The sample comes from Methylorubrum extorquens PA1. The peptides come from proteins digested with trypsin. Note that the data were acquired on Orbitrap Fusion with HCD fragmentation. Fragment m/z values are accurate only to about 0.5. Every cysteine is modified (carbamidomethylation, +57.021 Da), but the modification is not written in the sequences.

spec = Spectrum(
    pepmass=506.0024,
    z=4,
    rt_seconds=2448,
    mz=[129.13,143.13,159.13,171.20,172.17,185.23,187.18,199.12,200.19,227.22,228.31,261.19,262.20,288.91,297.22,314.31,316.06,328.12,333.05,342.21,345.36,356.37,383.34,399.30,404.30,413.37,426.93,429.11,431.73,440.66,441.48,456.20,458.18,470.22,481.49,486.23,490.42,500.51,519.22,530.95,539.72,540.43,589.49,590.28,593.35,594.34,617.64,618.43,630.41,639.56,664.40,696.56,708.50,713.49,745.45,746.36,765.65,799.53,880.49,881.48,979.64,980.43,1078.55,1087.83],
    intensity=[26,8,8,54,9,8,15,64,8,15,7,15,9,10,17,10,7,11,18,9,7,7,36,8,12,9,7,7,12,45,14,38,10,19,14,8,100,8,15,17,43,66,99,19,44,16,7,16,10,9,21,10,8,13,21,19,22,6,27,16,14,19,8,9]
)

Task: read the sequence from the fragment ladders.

With m/z 506.0024 and charge 4+, the precursor has a neutral mass of 2019.980 Da.

y ions: C-terminus first, starting mass water plus a proton (19.018):
y 399.30: +380.28 = a gap (residues unknown)
y 456.20: +56.90 = G
y 593.35: +137.15 = H
y 664.40: +71.05 = A
y 765.65: +101.25 = T
y 880.49: +114.84 = D
y 979.64: +99.15 = V
y 1078.55: +98.91 = V
Interval from the last y ion to the full peptide (MH+): 942.44 = a gap (residues unknown)

b fragments, read from the N-terminus, starting with one proton (1.007):
b2 227.22: +226.21 = a mass that would fit E + P, or L/I + L/I
b3 342.21: +114.99 = D
b4 413.37: +71.16 = A
b5 470.22: +56.85 = G
b6 630.41: +160.19 = C(+57.02)
b7 745.45: +115.04 = D

From b 745.45, y 1078.55 and the neutral mass: 198.00 = a mass that would fit P + T, or V + V

Sequence with mass gaps: {226.21}DAGCD{198.00}VVDTAHG{380.28}.

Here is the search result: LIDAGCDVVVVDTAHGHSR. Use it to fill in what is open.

LI weighs 226.168, for the gap of 226.21.
VV weighs 198.137, for the gap of 198.00.
HSR weighs 380.192, for the gap of 380.28.
Its calculated mass is 2019.980 Da, and the precursor gives 2019.980.

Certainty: 99%
Annotated peaks:
| m/z | ion |
|---|---|
| 399.30 | y3+ |
| 456.20 | y4+ |
| 593.35 | y5+ |
| 297.22 | y5++ |
| 664.40 | y6+ |
| 765.65 | y7+ |
| 383.34 | y7++ |
| 880.49 | y8+ |
| 440.66 | y8++ |
| 979.64 | y9+ |
| 490.42 | y9++ |
| 1078.55 | y10+ |
| 539.72 | y10++ |
| 589.49 | y11++ |
| 696.56 | y13++ |
| 227.22 | b2+ |
| 342.21 | b3+ |
| 413.37 | b4+ |
| 470.22 | b5+ |
| 630.41 | b6+ |
| 745.45 | b7+ |
| 199.12 | a2+ |
| 314.31 | a3+ |
| 594.34 | y5+ isotope |
| 881.48 | y8+ isotope |